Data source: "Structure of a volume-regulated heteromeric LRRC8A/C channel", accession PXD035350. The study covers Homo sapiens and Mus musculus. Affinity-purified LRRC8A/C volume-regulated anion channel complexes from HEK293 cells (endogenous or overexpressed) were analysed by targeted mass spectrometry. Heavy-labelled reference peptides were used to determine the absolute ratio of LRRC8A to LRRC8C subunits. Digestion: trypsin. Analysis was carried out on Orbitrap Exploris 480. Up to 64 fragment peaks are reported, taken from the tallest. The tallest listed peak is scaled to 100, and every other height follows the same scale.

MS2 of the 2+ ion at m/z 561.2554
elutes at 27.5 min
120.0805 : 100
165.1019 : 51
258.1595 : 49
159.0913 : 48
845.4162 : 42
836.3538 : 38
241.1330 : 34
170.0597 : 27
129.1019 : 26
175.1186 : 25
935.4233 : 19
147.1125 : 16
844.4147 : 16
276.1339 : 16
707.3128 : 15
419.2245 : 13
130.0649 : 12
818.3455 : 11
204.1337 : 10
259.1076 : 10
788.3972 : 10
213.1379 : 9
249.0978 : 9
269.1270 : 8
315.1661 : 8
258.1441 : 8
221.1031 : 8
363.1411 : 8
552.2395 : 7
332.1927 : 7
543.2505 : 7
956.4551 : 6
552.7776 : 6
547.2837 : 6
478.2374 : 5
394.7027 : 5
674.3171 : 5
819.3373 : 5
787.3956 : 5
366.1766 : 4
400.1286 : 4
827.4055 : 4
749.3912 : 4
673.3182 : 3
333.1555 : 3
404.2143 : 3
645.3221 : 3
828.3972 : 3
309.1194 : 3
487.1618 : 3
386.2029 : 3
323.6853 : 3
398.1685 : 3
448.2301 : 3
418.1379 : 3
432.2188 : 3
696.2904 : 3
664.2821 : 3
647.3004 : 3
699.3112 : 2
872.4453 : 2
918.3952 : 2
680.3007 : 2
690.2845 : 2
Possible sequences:
* WVEC(cam)QSQGK	confident
Molecular formula: C47H72N14O16S; Backbone bonds with an ion: 8 of 8; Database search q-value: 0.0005; Order taken from the database: none
Fragment assignments:
120.0805 : 100 unknown
165.1019 : 51 unknown
258.1595 : 49 a2
159.0913 : 48 immonium W
845.4162 : 42 unknown
836.3538 : 38 y7
241.1330 : 34 unknown
170.0597 : 27 unknown
129.1019 : 26 y1-H2O
175.1186 : 25 unknown
935.4233 : 19 y8
147.1125 : 16 y1
844.4147 : 16 unknown
276.1339 : 16 unknown
707.3128 : 15 y6
419.2245 : 13 y4
130.0649 : 12 unknown
818.3455 : 11 y7-H2O
204.1337 : 10 y2
259.1076 : 10 unknown
788.3972 : 10 unknown
213.1379 : 9 unknown
249.0978 : 9 unknown
269.1270 : 8 unknown
315.1661 : 8 y3-NH3
258.1441 : 8 unknown
221.1031 : 8 unknown
363.1411 : 8 unknown
552.2395 : 7 unknown
332.1927 : 7 y3
543.2505 : 7 unknown
956.4551 : 6 unknown
552.7776 : 6 unknown
547.2837 : 6 y5
478.2374 : 5 unknown
394.7027 : 5 unknown
674.3171 : 5 unknown
819.3373 : 5 unknown
787.3956 : 5 unknown
366.1766 : 4 unknown
400.1286 : 4 internal EC(cam)Q-H2O
827.4055 : 4 unknown
749.3912 : 4 unknown
673.3182 : 3 unknown
333.1555 : 3 unknown
404.2143 : 3 unknown
645.3221 : 3 unknown
828.3972 : 3 unknown
309.1194 : 3 unknown
487.1618 : 3 unknown
386.2029 : 3 unknown
323.6853 : 3 unknown
398.1685 : 3 unknown
448.2301 : 3 unknown
418.1379 : 3 internal EC(cam)Q
432.2188 : 3 unknown
696.2904 : 3 unknown
664.2821 : 3 unknown
647.3004 : 3 unknown
699.3112 : 2 unknown
872.4453 : 2 unknown
918.3952 : 2 unknown
680.3007 : 2 unknown
690.2845 : 2 y6-NH3